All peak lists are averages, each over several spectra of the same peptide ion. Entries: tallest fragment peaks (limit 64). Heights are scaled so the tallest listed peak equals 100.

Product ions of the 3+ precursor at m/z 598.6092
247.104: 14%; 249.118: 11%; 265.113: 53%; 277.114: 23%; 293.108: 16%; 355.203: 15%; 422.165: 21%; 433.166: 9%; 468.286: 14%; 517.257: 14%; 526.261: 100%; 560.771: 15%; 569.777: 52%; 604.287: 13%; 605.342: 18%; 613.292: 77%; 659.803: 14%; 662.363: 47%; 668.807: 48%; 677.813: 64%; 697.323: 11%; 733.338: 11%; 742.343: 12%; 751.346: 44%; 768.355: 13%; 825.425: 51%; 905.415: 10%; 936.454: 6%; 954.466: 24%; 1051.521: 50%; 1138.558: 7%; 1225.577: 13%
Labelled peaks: 355.203: y3; 468.286: y4; 605.342: y5; 662.363: y6; 825.425: y7; 954.466: y8; 1051.521: y9; 526.261: y9++; 569.777: y10++; 1225.577: y11; 613.292: y11++; 677.813: y12++; 751.346: y13++; 293.108: b2; 936.454: y8-H2O; 517.257: y9-H2O++; 560.771: y10-H2O++; 604.287: y11-H2O++; 668.807: y12-H2O++; 742.343: y13-H2O++; 422.165: b3-H2O; 265.113: a2; 249.118: int. FE-CO; 277.114: int. FE; 697.323: int. PEYGHL
Proposed peptides:
1. EYFESSPEYGHLAHK, probability 99%
Cleavages seen: 11 of 14; Stretches of unproven order: E1-Y2, A13-K15

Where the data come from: Taxon: Zea mays. Fragmentation by CID.